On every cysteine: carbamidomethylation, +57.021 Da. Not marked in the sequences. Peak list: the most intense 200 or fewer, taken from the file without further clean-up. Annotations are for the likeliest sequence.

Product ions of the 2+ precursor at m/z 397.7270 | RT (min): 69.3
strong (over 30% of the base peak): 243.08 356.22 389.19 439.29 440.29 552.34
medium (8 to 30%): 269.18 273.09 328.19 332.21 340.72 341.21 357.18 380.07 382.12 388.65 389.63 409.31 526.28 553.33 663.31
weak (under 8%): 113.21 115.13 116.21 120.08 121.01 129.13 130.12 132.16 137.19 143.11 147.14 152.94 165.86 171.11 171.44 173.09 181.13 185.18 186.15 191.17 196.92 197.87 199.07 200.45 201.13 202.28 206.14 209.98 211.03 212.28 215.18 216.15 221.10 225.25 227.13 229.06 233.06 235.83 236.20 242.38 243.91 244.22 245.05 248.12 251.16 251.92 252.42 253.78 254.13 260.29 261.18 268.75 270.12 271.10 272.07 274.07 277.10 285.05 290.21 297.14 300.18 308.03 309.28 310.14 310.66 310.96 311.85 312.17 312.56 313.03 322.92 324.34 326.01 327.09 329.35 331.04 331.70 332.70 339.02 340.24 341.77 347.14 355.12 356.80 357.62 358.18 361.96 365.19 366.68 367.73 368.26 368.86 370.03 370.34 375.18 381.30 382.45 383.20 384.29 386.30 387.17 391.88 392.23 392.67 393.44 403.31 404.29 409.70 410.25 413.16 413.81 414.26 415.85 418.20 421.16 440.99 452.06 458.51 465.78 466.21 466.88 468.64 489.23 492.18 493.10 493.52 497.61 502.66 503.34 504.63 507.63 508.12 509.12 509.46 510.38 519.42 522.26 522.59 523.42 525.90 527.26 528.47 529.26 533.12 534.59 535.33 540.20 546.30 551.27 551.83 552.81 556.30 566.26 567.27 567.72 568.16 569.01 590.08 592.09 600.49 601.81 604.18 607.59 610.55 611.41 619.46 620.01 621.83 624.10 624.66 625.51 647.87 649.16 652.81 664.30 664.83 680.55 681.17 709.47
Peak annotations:
mz,ion
132.16,y1 +L
269.18,y2 +H
382.12,y3 +L
439.29,y4 +G
552.34,y5 +L
341.21,y6++ +Q
243.08,b3 +GGQ
356.22,b4 +L
413.16,b5 +G
526.28,b6 +L
663.31,b7 +H
251.16,y2-H2O
328.19,a4
389.19,prec-H2O++
440.29,y4 13C
527.26,b6 13C
664.30,b7 13C
Likeliest peptide: GGQLGLHL
Confidence in the match: very strong, 99%
Elemental formula: C35H59N11O10
Calculated monoisotopic mass: 793.4446 Da
Source protein: Uncharacterized protein (AB1Y20_022490, A0AB34JJ49)
Position in protein: 269-276
Measured neutral mass: 793.439 Da
Order not shown by the fragments: none

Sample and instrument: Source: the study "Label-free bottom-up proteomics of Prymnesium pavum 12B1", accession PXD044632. The sample analysed here came from Prymnesium parvum. Experimental condition: strain: 12B1; material: lyophilized cell pellet; extract: tryptic peptides (urea/SDS lysate). Proteins were digested with trypsin. Mass spectrometer: Orbitrap Fusion. Fragmentation method: CID. The fragment scans are low resolution (about ±0.5 m/z).